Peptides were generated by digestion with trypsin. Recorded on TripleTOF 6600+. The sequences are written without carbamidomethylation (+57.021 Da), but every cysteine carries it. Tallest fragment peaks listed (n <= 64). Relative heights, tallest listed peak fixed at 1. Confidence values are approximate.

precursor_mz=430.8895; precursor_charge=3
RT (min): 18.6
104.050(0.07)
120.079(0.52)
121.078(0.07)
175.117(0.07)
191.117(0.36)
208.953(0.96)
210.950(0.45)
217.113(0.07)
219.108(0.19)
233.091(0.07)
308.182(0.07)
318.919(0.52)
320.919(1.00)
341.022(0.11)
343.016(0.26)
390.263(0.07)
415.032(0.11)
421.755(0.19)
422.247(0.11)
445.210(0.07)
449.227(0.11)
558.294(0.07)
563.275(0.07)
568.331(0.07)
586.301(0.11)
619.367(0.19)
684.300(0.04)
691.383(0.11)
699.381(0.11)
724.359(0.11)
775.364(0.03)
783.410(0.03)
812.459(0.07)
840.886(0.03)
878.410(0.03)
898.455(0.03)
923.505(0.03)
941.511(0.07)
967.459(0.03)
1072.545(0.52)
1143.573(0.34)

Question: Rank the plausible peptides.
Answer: FAMELLHSNTK
Conf.: 0.99

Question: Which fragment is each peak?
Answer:
mz,ion
449.227,y4
586.301,y5
699.381,y6
812.459,y7
941.511,y8
1072.545,y9
1143.573,y10
923.505,y8-H2O
191.117,a2
445.210,AMEL internal
104.050,M immonium
120.079,F immonium